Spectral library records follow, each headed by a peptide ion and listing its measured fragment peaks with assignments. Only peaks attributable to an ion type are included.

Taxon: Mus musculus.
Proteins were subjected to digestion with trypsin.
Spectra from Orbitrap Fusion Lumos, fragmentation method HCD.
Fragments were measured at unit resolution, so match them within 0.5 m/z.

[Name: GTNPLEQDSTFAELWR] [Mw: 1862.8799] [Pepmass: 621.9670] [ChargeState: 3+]
120.18	595 "Imm-F",
141.03	298 "b2-H2O",
175.10	463 "y1",
273.21	125 "b3",
344.19	180 "y2-NH3",
361.16	299 "y2",
362.24	106 "y2 iso1",
370.18	110 "b4",
428.30	82 "b8(2+)",
466.27	90 "b5-NH3",
474.28	378 "y3",
585.36	133 "y4-H2O",
595.28	151 "b6-NH3",
603.34	682 "y4",
674.39	999 "y5",
740.33	97 "b7",
787.52	138 "y13-H2O(2+)",
796.80	114 "y13(2+)",
821.43	583 "y6",
922.49	185 "y7",
1009.48	143 "y8",
1010.49	107 "y8 iso1",
1025.36	73 "b10-H2O",
1124.55	85 "y9"
$$$$
Confidence: 0.99

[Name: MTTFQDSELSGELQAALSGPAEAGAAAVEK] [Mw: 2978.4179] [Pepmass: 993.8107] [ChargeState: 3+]
129.14	195 "y1-H2O",
276.26	197 "y2",
316.19	229 "b3-H2O",
375.21	144 "y3",
446.33	215 "y4",
517.34	199 "y5",
570.38	151 "y6-H2O",
588.35	135 "y6",
609.38	166 "b5",
645.45	309 "y7",
716.48	378 "y8",
717.50	146 "y8 iso1",
720.51	236 "b13(2+)",
724.37	132 "b6",
811.23	123 "b7 or b15-H2O(2+)",
820.04	463 "b15(2+)",
845.40	218 "y9",
916.49	135 "y10",
922.42	177 "b8-H2O",
940.42	200 "b8",
941.48	142 "b8 iso1",
1013.54	736 "y11",
1014.51	400 "y11 iso1",
1053.50	226 "b9",
1070.56	999 "y12",
1071.57	581 "y12 iso1",
1122.47	159 "b10-H2O",
1140.52	152 "b10",
1157.62	849 "y13",
1158.56	444 "y13 iso1",
1270.72	294 "y14",
1271.72	206 "y14 iso1",
1326.54	341 "b12",
1327.58	150 "b12 iso1",
1341.73	244 "y15",
1412.79	137 "y16"
$$$$
Confidence: 0.99

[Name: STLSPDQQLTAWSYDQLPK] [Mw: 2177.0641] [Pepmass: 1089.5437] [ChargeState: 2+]
129.03	345 "y1-H2O",
136.13	184 "Imm-Y",
147.09	291 "y1",
189.14	205 "b2",
226.24	230 "y2-H2O",
244.20	999 "y2",
284.18	449 "b3-H2O",
302.19	162 "b3",
357.21	238 "y3",
371.21	208 "b4-H2O",
389.28	240 "b4",
468.32	135 "y4-NH3 or b5-H2O",
485.37	239 "y4",
582.29	257 "y5-H2O",
600.36	179 "y5",
763.46	122 "y6",
850.48	459 "y7",
851.47	242 "y7 iso1",
857.47	136 "b8",
895.60	290 "y15(2+)",
939.17	129 "y16(2+)",
1036.53	473 "y8",
1037.55	289 "y8 iso1",
1107.55	393 "y9",
1108.52	314 "y9 iso1",
1208.62	616 "y10",
1209.62	341 "y10 iso1",
1321.62	416 "y11",
1322.77	334 "y11 iso1",
1449.79	178 "y12",
1790.04	191 "y15",
1790.91	150 "y15 iso1"
$$$$
Confidence: 0.99

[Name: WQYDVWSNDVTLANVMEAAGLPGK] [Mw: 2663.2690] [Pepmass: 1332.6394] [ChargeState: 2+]
129.21	158 "y1-H2O",
136.12	165 "Imm-Y",
147.05	153 "y1",
186.14	161 "y2-H2O",
204.18	201 "y2",
298.19	270 "b2-NH3",
301.24	999 "y3",
315.24	470 "b2",
414.25	121 "y4",
471.29	173 "y5",
542.27	205 "y6",
593.33	215 "b4",
613.33	228 "y7",
675.46	148 "b5-NH3",
692.20	140 "b5",
873.44	171 "y9",
1086.67	171 "y11",
1157.67	212 "y12",
1270.74	125 "y13",
1371.69	183 "y14",
1470.95	113 "y15"
$$$$
Confidence: 0.99